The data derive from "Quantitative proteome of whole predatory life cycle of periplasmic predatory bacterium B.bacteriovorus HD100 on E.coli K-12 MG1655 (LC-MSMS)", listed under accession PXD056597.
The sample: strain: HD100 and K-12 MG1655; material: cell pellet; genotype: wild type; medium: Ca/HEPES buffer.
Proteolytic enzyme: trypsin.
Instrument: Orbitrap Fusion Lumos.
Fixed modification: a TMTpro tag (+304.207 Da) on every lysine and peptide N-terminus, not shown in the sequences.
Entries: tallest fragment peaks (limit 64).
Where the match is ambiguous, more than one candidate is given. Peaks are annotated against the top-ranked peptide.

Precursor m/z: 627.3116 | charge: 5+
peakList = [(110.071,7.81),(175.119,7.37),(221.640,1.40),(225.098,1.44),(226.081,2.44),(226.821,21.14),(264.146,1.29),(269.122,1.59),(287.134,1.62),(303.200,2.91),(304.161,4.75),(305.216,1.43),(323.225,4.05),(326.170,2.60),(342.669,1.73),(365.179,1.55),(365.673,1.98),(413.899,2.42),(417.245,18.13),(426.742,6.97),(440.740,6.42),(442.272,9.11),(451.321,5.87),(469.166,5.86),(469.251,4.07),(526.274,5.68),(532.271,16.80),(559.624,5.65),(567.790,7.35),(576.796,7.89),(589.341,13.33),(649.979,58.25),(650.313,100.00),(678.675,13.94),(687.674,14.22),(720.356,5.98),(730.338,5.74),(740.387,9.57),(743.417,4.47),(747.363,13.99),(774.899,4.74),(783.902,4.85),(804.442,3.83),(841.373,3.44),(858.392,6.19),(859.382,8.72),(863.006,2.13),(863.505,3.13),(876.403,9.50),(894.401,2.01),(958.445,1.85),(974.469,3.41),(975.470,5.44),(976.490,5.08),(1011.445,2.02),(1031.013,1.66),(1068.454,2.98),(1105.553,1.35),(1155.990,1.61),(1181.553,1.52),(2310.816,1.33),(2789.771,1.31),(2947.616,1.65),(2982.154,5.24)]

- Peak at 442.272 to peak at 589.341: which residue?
  Measured gap 147.069 versus residue mass 147.068: a match to phenylalanine (F).

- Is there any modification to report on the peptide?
  Negative.

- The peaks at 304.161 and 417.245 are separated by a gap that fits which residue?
  Difference 113.084, in line with leucine or isoleucine (L/I) (residue mass 113.084).

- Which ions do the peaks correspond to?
    110.07 H immonium
  175.12 y1
  221.64 b1++
  225.10 int SH
  287.13 y2-NH3
  304.16 y2
  305.22 intact tag
  326.17 int DLP
  365.18 y6-H2O++
  365.67 y6-NH3++
  417.25 y3
  440.74 b5++
  442.27 b1
  469.17 int DSHE
  469.25 b6++
  526.27 b7++
  532.27 y4
  567.79 b8-H2O++
  576.80 b8++
  589.34 b2
  649.98 b15+++
  650.31 b15+++ 13C
  687.67 b16+++
  730.34 y6-NH3
  740.39 b11++
  743.42 b4
  747.36 y6
  774.90 b12-H2O++
  783.90 b12++
  858.39 y7-H2O
  859.38 y7-NH3
  876.40 y7
  958.45 y8-NH3
  974.47 b15++
  975.47 y8
  1031.01 b16++

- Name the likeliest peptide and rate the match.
  HFPGHGNTIVDSHEDLPVENTDLER, confident

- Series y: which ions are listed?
  y1, y2, y3, y4, y6, y7 and y8.